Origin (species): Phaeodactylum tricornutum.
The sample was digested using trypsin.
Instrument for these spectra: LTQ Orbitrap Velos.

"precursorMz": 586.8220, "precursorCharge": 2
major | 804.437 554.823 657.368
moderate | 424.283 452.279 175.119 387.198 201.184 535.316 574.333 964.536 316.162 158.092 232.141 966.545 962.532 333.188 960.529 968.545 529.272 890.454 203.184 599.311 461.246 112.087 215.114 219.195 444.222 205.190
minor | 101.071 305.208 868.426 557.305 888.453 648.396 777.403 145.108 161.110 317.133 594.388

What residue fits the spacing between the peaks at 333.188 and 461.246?
Gap: 128.058 | Match: glutamine (Q) | Residue mass: 128.059

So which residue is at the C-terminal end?
R, arginine.

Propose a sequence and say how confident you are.
[iTRAQ8plex]-FM[Oxidation]IQTGR, probability 99%

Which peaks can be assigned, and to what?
{"precursor-CH4SO^2": 554.823, "y6-CH4SO": 657.368, "a1": 424.283, "b1": 452.279, "y1": 175.119, "b2-CH4SO": 535.316, "y5": 574.333, "y3-NH3": 316.162, "y1-NH3": 158.092, "y2": 232.141, "y3": 333.188, "b2": 599.311, "y4": 461.246, "imm(R-NH3)": 112.087, "y2-NH3": 215.114, "y4-NH3": 444.222, "imm(Q)": 101.071, "y5-NH3": 557.305}

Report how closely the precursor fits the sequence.
Theoretical m/z = 586.8236, thus error = -2.7 ppm.

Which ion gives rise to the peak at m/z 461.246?
The signal at m/z 461.246 is annotated y4: the last 4 residues (QTGR), charge 1+.